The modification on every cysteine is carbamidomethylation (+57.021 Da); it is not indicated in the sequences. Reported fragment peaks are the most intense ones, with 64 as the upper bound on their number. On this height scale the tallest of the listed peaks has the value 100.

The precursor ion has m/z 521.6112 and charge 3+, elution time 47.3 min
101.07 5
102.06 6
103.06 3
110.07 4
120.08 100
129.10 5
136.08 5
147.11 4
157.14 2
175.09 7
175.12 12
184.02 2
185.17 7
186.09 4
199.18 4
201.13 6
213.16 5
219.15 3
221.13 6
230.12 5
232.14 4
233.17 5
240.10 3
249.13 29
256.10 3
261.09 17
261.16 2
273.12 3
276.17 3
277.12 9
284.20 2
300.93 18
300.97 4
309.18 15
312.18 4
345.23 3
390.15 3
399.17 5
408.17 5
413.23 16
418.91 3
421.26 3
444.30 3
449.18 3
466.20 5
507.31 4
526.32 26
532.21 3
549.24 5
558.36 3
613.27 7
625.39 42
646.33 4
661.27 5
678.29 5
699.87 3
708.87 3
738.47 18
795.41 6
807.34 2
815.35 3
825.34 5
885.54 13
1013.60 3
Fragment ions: 101.07 Q immonium, 102.06 E immonium, 110.07 H immonium, 120.08 F immonium, 175.12 y1, 185.17 internal-IV-CO, 213.16 internal-IV, 230.12 internal-TQ, 233.17 internal-FI-CO, 249.13 a2, 261.16 internal-FI, 277.12 b2, 312.18 y2, 413.23 y3, 449.18 b4, 507.31 y8++, 526.32 y4, 532.21 b5-H2O, 625.39 y5, 678.29 b6, 699.87 y12-NH3++, 738.47 y6, 807.34 b7-H2O, 825.34 b7, 885.54 y7, 1013.60 y8
Putative peptide: FEGDTQFIVITHR 0.99
Mods: none; Formula: C71H107N19O21; Theoretical neutral mass: 1561.7889 Da; Mass error: +14.6 ppm; Bonds covered: 10 of 12; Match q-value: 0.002; Measured neutral mass: 1561.812 Da; Specificity: one end was not made by the enzyme; Order not shown by the fragments: F1-E2, G3-D4

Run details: Recorded for this sample: material: bacterial cells; medium: meat simulation medium; time: exponential growth phase. Digest: trypsin. Fragmentation by HCD; spectra measured on Q Exactive HF-X.